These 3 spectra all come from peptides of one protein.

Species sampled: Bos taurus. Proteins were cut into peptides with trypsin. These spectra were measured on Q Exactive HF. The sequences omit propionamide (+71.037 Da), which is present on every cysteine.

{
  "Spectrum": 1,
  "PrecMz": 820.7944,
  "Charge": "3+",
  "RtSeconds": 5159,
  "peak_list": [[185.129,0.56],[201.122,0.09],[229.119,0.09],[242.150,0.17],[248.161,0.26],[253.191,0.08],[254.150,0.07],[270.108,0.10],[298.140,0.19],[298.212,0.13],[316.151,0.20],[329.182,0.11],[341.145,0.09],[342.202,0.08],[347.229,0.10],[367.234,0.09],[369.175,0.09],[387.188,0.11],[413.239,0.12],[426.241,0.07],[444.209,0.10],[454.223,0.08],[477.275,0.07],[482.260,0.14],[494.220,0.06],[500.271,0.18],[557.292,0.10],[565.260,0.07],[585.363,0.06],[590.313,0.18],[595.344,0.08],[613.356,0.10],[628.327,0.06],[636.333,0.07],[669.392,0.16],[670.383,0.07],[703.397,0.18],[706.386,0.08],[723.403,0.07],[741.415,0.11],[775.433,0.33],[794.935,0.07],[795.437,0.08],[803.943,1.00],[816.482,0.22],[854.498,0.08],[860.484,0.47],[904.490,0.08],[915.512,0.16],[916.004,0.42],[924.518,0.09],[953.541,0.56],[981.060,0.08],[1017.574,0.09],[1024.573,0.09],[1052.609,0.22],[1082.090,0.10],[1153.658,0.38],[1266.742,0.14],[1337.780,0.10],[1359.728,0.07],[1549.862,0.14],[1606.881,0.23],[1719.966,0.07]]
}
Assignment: ALLDSLQLGPDALTVHLINEVTK
Assignment confidence: very strong, 99%
Other contenders: none
Peak annotations:
| m/z | ion |
|---|---|
| 248.161 | y2 |
| 347.229 | y3 |
| 590.313 | y5 |
| 703.397 | y6 |
| 816.482 | y7 |
| 953.541 | y8 |
| 477.275 | y8++ |
| 1052.609 | y9 |
| 1153.658 | y10 |
| 1266.742 | y11 |
| 1337.780 | y12 |
| 669.392 | y12++ |
| 1549.862 | y14 |
| 775.433 | y14++ |
| 1606.881 | y15 |
| 803.943 | y15++ |
| 1719.966 | y16 |
| 860.484 | y16++ |
| 924.518 | y17++ |
| 981.060 | y18++ |
| 1024.573 | y19++ |
| 1082.090 | y20++ |
| 185.129 | b2 |
| 298.212 | b3 |
| 413.239 | b4 |
| 500.271 | b5 |
| 613.356 | b6 |
| 741.415 | b7 |
| 854.498 | b8 |
| 794.935 | y15-H2O++ |
| 795.437 | y15-NH3++ |
| 915.512 | y17-H2O++ |
| 916.004 | y17-NH3++ |
| 482.260 | b5-H2O |
| 595.344 | b6-H2O |
| 723.403 | b7-H2O |
| 585.363 | a6 |
| 201.122 | internal SL |
| 229.119 | internal LD |
| 242.150 | internal LQ |
| 270.108 | internal GPD |
| 298.140 | internal LDS-H2O |
| 316.151 | internal LDS |
| 329.182 | internal SLQ |
| 341.145 | internal GPDA |
| 342.202 | internal LLD |
| 444.209 | internal DSLQ |

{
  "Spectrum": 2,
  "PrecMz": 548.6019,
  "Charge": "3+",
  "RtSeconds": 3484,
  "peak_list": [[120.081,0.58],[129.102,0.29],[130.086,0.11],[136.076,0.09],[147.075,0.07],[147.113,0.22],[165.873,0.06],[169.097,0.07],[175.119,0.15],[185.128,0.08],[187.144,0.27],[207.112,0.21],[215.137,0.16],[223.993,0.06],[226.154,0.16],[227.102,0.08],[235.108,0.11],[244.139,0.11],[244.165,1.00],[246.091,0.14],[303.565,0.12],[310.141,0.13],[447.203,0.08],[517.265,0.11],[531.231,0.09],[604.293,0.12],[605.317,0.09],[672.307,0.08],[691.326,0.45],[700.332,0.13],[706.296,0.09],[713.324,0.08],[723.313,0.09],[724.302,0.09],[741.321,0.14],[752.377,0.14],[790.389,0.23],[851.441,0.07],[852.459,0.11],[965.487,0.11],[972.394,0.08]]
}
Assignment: FSFSGNTLVSSSADPK
Assignment confidence: very strong, 99%
Other contenders: none
Peak annotations:
| m/z | ion |
|---|---|
| 147.113 | y1 |
| 244.165 | y2 |
| 517.265 | y5 |
| 604.293 | y6 |
| 691.326 | y7 |
| 790.389 | y8 |
| 235.108 | b2 |
| 741.321 | b7 |
| 129.102 | y1-H2O |
| 130.086 | y1-NH3 |
| 226.154 | y2-H2O |
| 723.313 | b7-H2O |
| 724.302 | b7-NH3 |
| 207.112 | a2 |
| 713.324 | a7 |
| 120.081 | immonium F |

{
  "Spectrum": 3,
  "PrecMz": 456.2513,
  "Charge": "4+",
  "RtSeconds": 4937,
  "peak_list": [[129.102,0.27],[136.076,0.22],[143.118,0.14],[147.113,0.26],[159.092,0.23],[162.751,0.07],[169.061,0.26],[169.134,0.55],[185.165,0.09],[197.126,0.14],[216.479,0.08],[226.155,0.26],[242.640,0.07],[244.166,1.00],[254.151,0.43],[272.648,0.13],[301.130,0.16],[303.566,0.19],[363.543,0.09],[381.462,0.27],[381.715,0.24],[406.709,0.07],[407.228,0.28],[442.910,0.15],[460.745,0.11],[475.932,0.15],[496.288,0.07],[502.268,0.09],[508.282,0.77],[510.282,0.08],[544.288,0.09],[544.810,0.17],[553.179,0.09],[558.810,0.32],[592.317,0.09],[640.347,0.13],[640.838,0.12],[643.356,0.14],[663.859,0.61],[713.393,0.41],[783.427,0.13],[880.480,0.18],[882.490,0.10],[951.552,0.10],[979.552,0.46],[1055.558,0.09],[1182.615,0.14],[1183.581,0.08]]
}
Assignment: EGIPVMRPLWVHYPK
Assignment confidence: very strong, 99%
Other contenders: none
Peak annotations:
| m/z | ion |
|---|---|
| 147.113 | y1 |
| 244.166 | y2 |
| 407.228 | y3 |
| 544.288 | y4 |
| 272.648 | y4++ |
| 643.356 | y5 |
| 663.859 | y10++ |
| 442.910 | y10+++ |
| 713.393 | y11++ |
| 475.932 | y11+++ |
| 508.282 | y12+++ |
| 381.462 | y12++++ |
| 783.427 | b7 |
| 880.480 | b8 |
| 129.102 | y1-H2O |
| 226.155 | y2-H2O |
| 406.709 | y6-NH3++ |
| 169.061 | b2-H2O |
| 169.134 | internal PV-CO |
| 197.126 | internal PV |
| 301.130 | internal HY |
| 136.076 | immonium Y |
| 159.092 | immonium W |
| 381.715 | y12++++ isotope |

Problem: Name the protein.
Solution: Neutral alpha-glucosidase AB (GANAB, F1N6Y1).

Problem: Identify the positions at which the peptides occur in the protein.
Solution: ALLDSLQLGPDALTVHLINEVTK (62-84), EGIPVMRPLWVHYPK (743-757), FSFSGNTLVSSSADPK (887-902).

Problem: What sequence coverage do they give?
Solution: Coverage = 54/966 residues = 6%.